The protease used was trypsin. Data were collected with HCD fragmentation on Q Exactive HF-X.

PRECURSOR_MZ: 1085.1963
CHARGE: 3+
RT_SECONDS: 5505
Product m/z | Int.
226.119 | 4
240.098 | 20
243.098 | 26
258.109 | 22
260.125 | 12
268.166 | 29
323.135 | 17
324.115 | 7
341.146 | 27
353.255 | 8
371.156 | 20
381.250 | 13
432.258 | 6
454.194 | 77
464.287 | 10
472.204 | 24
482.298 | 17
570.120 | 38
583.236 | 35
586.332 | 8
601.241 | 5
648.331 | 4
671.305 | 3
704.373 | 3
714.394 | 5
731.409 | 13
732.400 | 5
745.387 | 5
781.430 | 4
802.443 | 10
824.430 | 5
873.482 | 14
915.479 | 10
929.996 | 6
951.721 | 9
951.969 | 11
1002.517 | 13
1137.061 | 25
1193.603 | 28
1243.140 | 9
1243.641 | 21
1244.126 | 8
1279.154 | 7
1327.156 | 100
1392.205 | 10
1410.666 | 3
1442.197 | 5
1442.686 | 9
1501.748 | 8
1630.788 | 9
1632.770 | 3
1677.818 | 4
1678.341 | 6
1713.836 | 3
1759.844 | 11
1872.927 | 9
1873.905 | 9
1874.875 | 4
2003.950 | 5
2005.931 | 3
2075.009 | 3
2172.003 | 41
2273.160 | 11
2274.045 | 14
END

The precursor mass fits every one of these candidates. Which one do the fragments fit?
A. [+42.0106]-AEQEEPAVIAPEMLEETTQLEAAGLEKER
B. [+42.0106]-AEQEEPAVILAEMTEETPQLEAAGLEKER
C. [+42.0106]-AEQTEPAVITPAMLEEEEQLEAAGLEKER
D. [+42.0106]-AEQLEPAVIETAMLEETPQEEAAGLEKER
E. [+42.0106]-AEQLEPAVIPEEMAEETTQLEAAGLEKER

[+42.0106]-AEQTEPAVITPAMLEEEEQLEAAGLEKER, listed as C. Compare the matched b and y ions: 9 for A, 10 for B, 21 for C, 8 for D and 9 for E.

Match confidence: 99%
Labelled peaks:
mz,ion
240.10,EQ-H2O internal
243.10,b2
258.11,EQ internal
268.17,PAV internal
371.16,b3
381.25,PAVI internal
432.26,y3
454.19,b4-H2O
472.20,b4
482.30,PAVIT internal
583.24,b5-H2O
601.24,b5
671.31,PAMLEE internal
731.41,y6
802.44,y7
873.48,y8
1002.52,y9
1137.06,y20 2+
1193.60,y21 2+
1243.14,y22 2+
1243.64,y11
1327.16,y24 2+
1442.20,y26 2+
1501.75,y13
1630.79,y14
1759.84,y15
1872.93,y16
2003.95,y17
2075.01,y18